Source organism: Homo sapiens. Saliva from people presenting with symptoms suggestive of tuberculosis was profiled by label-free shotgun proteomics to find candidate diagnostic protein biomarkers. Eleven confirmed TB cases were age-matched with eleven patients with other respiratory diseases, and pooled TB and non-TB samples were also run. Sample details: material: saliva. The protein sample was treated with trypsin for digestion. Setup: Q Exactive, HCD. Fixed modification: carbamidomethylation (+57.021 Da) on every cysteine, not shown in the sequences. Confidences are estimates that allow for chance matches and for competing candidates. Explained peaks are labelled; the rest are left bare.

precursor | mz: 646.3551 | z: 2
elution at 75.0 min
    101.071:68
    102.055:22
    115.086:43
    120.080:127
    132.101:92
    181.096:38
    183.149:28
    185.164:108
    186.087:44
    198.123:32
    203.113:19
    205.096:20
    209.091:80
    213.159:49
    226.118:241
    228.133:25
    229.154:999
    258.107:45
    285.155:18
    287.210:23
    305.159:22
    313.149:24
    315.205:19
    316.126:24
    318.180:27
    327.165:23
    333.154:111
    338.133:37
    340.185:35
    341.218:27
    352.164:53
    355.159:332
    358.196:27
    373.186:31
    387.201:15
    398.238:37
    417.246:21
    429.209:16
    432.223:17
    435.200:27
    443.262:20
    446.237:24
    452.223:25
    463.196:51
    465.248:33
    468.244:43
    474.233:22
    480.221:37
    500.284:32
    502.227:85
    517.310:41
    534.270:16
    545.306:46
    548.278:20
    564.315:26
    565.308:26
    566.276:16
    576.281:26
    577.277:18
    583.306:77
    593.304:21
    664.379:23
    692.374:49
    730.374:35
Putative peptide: none found
Measured neutral mass: 1290.696 Da